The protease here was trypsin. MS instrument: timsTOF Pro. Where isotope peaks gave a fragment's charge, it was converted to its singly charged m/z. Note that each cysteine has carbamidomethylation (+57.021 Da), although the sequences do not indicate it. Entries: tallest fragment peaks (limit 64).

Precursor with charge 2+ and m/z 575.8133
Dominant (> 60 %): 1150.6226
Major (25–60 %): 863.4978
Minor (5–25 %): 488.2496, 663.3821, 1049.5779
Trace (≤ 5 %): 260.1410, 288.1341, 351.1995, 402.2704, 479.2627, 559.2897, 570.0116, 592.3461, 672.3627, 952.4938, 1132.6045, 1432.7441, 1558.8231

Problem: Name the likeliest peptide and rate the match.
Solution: TWK(+72.02)ALQGFK [0.90]

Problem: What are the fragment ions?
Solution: a2+ 260.1410, b2+ 288.1341, y3+ 351.1995, y4+ 479.2627, b3+ 488.2496, b4+ 559.2897, y5+ 592.3461, y6+ 663.3821, y7+ 863.4978, y8+ 1049.5779, p+ 1150.6226

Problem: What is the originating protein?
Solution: Sulfide:quinone oxidoreductase, mitochondrial (Sqor, Q9R112), residues 178 to 186.